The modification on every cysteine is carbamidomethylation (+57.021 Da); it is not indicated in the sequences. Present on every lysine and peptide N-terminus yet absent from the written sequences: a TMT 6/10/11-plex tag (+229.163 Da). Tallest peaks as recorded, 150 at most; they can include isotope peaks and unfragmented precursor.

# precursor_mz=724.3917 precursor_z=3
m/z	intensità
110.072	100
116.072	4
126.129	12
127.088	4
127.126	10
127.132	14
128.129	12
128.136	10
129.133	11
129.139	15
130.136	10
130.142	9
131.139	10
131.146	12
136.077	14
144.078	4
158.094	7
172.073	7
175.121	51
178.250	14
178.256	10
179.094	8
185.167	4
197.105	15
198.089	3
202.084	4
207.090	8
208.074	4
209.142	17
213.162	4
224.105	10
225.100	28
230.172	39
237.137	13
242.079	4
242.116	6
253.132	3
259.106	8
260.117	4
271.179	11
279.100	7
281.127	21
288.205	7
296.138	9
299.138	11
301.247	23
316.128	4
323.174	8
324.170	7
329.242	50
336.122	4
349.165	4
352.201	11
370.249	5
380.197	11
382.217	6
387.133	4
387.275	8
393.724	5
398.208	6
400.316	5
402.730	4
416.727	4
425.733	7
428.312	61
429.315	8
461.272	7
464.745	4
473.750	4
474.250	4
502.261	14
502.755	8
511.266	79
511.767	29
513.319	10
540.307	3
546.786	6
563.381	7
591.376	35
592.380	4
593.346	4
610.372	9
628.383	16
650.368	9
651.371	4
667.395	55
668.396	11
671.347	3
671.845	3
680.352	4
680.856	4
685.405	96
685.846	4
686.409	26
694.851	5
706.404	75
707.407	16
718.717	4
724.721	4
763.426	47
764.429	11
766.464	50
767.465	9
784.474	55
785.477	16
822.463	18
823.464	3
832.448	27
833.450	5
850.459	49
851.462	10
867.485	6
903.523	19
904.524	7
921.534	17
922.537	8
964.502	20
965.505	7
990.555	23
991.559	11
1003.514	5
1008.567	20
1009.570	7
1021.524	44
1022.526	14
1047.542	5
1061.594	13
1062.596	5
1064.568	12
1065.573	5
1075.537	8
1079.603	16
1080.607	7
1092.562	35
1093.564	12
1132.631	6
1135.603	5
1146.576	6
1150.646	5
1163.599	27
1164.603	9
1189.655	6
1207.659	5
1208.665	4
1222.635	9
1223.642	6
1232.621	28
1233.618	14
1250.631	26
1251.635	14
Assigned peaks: 175.121 (y1); 288.205 (y2); 387.275 (y3); 628.383 (y5); 685.405 (y6); 784.474 (y7); 921.534 (y8); 461.272 (y8^2); 1008.567 (y9); 1079.603 (y10); 540.307 (y10^2); 1150.646 (y11); 1207.659 (y12); 329.242 (b1); 428.312 (b2); 591.376 (b3); 706.404 (b4); 763.426 (b5); 850.459 (b6); 964.502 (b7); 1021.524 (b8); 1092.562 (b9); 1163.599 (b10); 1250.631 (b11); 158.094 (y1-NH3); 271.179 (y2-NH3); 370.249 (y3-NH3); 990.555 (y9-H2O); 1061.594 (y10-H2O); 1132.631 (y11-H2O); 1189.655 (y12-H2O); 832.448 (b6-H2O); 1003.514 (b8-H2O); 1075.537 (b9-NH3); 1146.576 (b10-NH3); 1232.621 (b11-H2O); 301.247 (a1); 400.316 (a2); 563.381 (a3); 822.463 (a6); 1064.568 (a9); 1135.603 (a10); 1222.635 (a11); 718.717 (precursor-NH3^3); 144.078 (int. NG-CO); 172.073 (int. NG); 185.167 (int. VL-CO); 197.105 (int. SH-CO); 202.084 (int. SN); 207.090 (int. SH-H2O); 209.142 (int. HV-CO); 213.162 (int. VL); 225.100 (int. SH); 237.137 (int. HV); 242.116 (int. P(ox)Q); 259.106 (int. GSN); 279.100 (int. YD); 296.138 (int. ASH); 299.138 (int. GP(ox)Q); 316.128 (int. GSNG); 324.170 (int. SHV); 336.122 (int. YDG); 398.208 (int. VGP(ox)Q); 110.072 (imm. H); 136.077 (imm. Y); 230.172 (tag ion); 126.129 (reporter); 127.126 (reporter); 127.132 (reporter); 128.129 (reporter); 128.136 (reporter); 129.133 (reporter); 129.139 (reporter); 130.136 (reporter); 130.142 (reporter); 131.139 (reporter); 131.146 (reporter); 429.315 (b2 13C); 592.380 (b3 13C); 686.409 (y6 13C); 707.407 (b4 13C); 764.429 (b5 13C); 785.477 (y7 13C); 823.464 (a6 13C); 833.450 (b6-H2O 13C); 851.462 (b6 13C); 922.537 (y8 13C); 965.505 (b7 13C); 991.559 (y9-H2O 13C); 1009.570 (y9 13C); 1022.526 (b8 13C); 1062.596 (y10-H2O 13C); 1065.573 (a9 13C); 1080.607 (y10 13C); 1093.564 (b9 13C); 1164.603 (b10 13C); 1208.665 (y12 13C); 1223.642 (a11 13C); 1233.618 (b11-H2O 13C); 1251.635 (b11 13C)
Peptide candidates:
1. VVYDGSNGAASHVGP(ox)QVLR (0.70)
Neutral mass: 2170.153 Da

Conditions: The sample was prepared from Desulfitobacterium hafniense DCB-2. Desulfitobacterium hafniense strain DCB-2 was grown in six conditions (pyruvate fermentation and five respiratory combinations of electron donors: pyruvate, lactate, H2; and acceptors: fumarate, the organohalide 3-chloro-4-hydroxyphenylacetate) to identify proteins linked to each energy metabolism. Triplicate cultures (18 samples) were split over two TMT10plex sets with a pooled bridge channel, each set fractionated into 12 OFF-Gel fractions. Recorded for this sample: strain: DCB-2; material: cells; extract: OFF-Gel peptide fraction; fraction: 09. Cleavage enzyme: trypsin. For these measurements the instrument was Orbitrap Fusion Lumos and fragmentation was done by HCD.